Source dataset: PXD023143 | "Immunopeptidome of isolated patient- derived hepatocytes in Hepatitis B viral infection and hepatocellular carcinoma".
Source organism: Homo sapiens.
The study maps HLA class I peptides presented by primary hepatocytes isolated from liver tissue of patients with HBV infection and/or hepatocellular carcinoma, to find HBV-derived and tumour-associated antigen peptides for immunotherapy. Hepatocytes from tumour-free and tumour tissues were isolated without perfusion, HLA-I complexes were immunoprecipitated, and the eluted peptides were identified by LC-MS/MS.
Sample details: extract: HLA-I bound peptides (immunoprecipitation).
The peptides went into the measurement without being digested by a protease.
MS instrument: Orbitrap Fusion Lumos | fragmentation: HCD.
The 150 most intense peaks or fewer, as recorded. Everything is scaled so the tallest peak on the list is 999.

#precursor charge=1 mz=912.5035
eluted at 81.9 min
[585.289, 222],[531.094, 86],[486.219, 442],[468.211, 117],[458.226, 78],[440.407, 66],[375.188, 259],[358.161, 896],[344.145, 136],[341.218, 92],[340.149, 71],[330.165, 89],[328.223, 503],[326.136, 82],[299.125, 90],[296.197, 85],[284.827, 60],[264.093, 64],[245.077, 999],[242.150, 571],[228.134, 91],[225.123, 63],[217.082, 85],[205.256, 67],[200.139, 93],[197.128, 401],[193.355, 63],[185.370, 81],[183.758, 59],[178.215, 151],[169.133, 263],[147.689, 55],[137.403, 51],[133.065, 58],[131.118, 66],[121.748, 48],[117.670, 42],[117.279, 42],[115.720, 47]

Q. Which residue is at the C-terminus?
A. Residue: leucine or isoleucine (L/I).

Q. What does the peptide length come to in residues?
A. 8 amino acid residues.

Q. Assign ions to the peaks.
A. 169.133 is int VP-28, 197.128 is int VP, 200.139 is int QV-28, 217.082 is a2, 228.134 is int QV, 242.150 is int IQ, 245.077 is b2, 296.197 is int VPV, 328.223 is y3, 330.165 is a3, 341.218 is int IQV, 358.161 is b3, 458.226 is a4, 468.211 is b4-18, 486.219 is b4, 585.289 is b5

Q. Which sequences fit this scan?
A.
1. DEIQVPVL 0.98

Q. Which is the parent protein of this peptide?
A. Rab3 GTPase-activating protein non-catalytic subunit (RAB3GAP2, Q9H2M9), residues 1118 to 1125.

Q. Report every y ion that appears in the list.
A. y3.

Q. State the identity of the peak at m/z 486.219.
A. m/z 486.219: b4, the first 4 residues (DEIQ), charge 1+.